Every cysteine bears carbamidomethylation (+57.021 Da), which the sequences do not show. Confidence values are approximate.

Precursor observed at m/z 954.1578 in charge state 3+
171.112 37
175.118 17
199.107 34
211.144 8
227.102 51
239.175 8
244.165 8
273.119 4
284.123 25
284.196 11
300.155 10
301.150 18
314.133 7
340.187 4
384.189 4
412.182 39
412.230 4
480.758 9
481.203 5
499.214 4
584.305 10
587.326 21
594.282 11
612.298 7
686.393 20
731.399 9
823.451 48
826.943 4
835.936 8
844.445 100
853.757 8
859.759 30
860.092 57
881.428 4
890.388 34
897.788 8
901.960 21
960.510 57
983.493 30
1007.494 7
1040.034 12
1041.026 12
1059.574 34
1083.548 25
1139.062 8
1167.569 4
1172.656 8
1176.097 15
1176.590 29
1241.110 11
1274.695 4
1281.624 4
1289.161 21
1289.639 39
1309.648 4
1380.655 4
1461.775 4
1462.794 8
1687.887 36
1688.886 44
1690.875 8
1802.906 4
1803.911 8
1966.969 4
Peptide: GLLPEGQSLYDPESTTIVHHVNQGLR, 99%
Modifications: none; Elemental formula: C125H198N36O41; Calculated mass: 2859.4515 Da; Precursor error: +0.0 ppm; Backbone bonds with an ion: 16 of 25; Protein: Protein translocase subunit SecA 1 (secA1, Q5LWK0); Protein positions: 280-305; Measured neutral mass: 2859.452 Da
Ions assigned:
175.118	y1+ +R
587.326	y5+
686.393	y6+ +V
823.451	y7+ +H
412.230	y7++
960.510	y8+ +H
480.758	y8++
1059.574	y9+ +V
1172.656	y10+ +I
1461.775	y13+ +STT
731.399	y13++
1687.887	y15+ +PE
844.445	y15++
1802.906	y16+ +D
901.960	y16++
983.493	y17++ +Y
1040.034	y18++ +L
1083.548	y19++ +S
1176.097	y21++ +GQ
859.759	y23+++ +PE
171.112	b2+ +GL
284.196	b3+ +L
835.936	y15-NH3++
1139.062	y20-NH3++
1167.569	y21-NH3++
199.107	PE-CO internal
211.144	LP internal
227.102	PE internal
273.119	GQS internal
284.123	PEG internal
314.133	PES internal
340.187	LPE internal
412.182	PEGQ internal
499.214	PEGQS internal
612.298	PEGQSL internal
860.092	y23+++ 13C
1176.590	y21++ 13C
1688.886	y15+ 13C
1803.911	y16+ 13C

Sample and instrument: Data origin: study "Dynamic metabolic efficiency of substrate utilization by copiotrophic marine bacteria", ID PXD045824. Organisms in this study: Alteromonas macleodii and Ruegeria pomeroyi DSS-3. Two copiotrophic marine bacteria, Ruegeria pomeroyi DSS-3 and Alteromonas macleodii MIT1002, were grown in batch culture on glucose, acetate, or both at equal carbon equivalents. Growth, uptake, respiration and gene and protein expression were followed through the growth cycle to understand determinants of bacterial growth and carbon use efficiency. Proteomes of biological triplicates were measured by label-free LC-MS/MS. Protein digestion was performed with trypsin. Instrument | Orbitrap Fusion.